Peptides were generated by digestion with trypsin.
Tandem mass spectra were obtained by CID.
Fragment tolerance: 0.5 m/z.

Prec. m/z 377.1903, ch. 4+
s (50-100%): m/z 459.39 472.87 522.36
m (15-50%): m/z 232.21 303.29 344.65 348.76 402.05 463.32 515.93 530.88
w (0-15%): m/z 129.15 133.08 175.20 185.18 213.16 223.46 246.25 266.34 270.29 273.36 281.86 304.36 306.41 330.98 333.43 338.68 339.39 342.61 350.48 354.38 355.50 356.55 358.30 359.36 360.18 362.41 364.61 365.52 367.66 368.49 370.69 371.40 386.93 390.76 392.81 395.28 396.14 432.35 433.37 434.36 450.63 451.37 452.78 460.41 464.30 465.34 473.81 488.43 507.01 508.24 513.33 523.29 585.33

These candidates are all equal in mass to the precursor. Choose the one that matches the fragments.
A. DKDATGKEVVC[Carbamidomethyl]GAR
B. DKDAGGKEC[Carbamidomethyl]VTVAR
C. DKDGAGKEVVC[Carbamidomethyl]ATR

Option A.

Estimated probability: 99%
Annotation: b9^2 472.87 | b10^2 522.36 | y4 463.32 | y3 303.29 | b11^3 402.05 | b10^3 348.76 | y4^2 232.21 | y4 13C 464.30 | b5-H2O or b10-H2O^2 513.33 | y1 175.20 | y2 246.25